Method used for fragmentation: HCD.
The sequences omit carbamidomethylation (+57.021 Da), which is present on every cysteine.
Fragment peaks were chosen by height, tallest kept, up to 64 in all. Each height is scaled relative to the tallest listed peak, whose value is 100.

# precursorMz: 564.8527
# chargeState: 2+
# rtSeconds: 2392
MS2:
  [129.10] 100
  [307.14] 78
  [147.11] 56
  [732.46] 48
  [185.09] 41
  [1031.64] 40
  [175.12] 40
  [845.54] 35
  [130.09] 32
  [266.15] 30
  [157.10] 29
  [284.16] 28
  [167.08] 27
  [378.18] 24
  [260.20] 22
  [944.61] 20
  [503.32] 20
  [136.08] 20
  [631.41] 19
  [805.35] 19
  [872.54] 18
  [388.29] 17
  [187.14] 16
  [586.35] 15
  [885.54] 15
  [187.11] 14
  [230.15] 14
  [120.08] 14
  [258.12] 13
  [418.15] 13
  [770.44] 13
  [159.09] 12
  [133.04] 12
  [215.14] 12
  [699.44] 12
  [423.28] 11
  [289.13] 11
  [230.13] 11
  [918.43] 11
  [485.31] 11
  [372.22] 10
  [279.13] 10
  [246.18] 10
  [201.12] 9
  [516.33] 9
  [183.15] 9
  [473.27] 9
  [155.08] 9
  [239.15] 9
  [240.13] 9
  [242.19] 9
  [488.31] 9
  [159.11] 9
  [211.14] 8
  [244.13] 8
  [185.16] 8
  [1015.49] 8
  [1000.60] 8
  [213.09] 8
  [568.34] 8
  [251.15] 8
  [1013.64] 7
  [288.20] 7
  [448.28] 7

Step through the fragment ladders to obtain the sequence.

The precursor has m/z 564.8527 and charge 2+, which gives a neutral mass of 1127.691 Da.

Starting from water plus a proton (19.018), the y series reads from the C-terminus:
y1 147.11: +128.09 = K
y2 260.20: +113.09 = L/I
y3 388.29: +128.09 = K
y4 503.32: +115.03 = D
y5 631.41: +128.09 = K
y6 732.46: +101.05 = T
y7 845.54: +113.08 = L/I
y8 944.61: +99.07 = V
y9 1031.64: +87.03 = S
From the last y ion up to MH+: 97.06 = P

b series, read from the N-terminus, beginning at a proton (1.007):
b2 185.09: +184.08 = a gap that fits P + S (order open)
b3 284.16: +99.07 = V

The peptide that matches is PSVLTKDKLK, with a calculated mass of 1127.691 Da. The mass differences alone cannot distinguish L from I.

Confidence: high
Assignments: 129.10 = y1-H2O, 130.09 = y1-NH3, 147.11 = y1, 157.10 = a2, 159.11 = int(SV-CO), 167.08 = b2-H2O, 185.09 = b2, 187.11 = int(SV), 187.14 = int(LT-CO), 215.14 = int(LT), 230.15 = int(TK), 242.19 = y2-H2O, 244.13 = int(KD), 260.20 = y2, 266.15 = b3-H2O, 284.16 = b3, 372.22 = int(KDK), 388.29 = y3, 423.28 = y7^2, 473.27 = int(TKDK), 485.31 = y4-H2O, 503.32 = y4, 516.33 = y9^2, 631.41 = y5, 732.46 = y6, 845.54 = y7, 944.61 = y8, 1013.64 = y9-H2O, 1031.64 = y9